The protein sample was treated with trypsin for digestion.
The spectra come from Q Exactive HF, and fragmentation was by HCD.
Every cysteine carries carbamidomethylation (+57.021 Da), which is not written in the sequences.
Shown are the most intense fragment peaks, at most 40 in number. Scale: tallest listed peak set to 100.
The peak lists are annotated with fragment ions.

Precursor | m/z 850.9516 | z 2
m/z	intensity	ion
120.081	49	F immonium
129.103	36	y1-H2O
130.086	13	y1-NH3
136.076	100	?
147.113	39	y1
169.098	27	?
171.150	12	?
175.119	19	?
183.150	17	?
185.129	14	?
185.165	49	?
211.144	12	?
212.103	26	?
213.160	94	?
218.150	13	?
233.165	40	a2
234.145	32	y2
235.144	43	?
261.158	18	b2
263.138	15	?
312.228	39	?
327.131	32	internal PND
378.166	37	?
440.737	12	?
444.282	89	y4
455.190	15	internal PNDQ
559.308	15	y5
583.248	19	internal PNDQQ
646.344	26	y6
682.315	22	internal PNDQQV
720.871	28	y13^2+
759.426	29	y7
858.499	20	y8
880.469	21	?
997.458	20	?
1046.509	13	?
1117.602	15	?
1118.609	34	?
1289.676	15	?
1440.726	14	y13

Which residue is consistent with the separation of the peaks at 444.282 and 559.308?
Spacing 115.026 -> aspartate (D), residue mass 115.027.

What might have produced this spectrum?
FLPNDQQVISDPLSK
How sure: secure
Could also be: none

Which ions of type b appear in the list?
b2.

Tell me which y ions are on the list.
y1, y2, y4, y5, y6, y7, y8 and y13.

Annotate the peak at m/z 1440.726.
m/z 1440.726, ion y13, the last 13 residues (PNDQQVISDPLSK), charge 1+.

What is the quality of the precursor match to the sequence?
The theoretical m/z is 850.9463, which gives an error of +6.2 ppm.